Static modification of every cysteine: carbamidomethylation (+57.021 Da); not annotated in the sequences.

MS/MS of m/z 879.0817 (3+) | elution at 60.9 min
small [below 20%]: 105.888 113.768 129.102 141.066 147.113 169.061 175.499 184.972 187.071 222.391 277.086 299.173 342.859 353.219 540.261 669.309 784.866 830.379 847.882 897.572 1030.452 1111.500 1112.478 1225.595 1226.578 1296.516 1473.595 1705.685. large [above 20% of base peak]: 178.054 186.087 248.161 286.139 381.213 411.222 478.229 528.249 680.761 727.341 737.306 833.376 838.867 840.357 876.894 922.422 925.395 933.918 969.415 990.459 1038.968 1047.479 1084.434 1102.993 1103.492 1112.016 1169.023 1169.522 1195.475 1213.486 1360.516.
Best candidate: ANLDQNLNSPDNNRFPSSTSSSNR
Probability correct: 90%
Mods: none
Chemical formula: C105H167N37O43
Monoisotopic mass: 2634.2018 Da
Mass error: +8.1 ppm
Backbone bonds with an ion: 12 of 23
Measured neutral mass: 2634.223 Da
Residues whose order the peaks leave open: A1-N2, R14-F15, P16-R24
Fragment annotation:
169.061,b2-NH3
186.087,b2
299.173,b3
727.341,y13^2+
784.866,y14^2+
833.376,y15^2+
876.894,y16^2+
922.422,y9
925.395,y17-NH3^2+
933.918,y17^2+
990.459,y18^2+
1038.968,y19-NH3^2+
1047.479,y19^2+
1102.993,y20-NH3^2+
1103.492,y20-NH3^2+ iso1
1111.500,y20^2+
1169.023,y21^2+
1169.522,y21^2+ iso1
1225.595,y11
Another precursor seems to contribute: EGVLM(ox)EDEGNEEYTK, 2+, precursor 879.87. Ions: y1 147.113, b2 187.071, y2 248.161, b3 286.139, y3 411.222, y5 669.309, y8 969.415, y9 1084.434, y10 1213.486, y11 1360.516, y12 1473.595

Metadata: Enzyme: trypsin. Peptides were fragmented with HCD.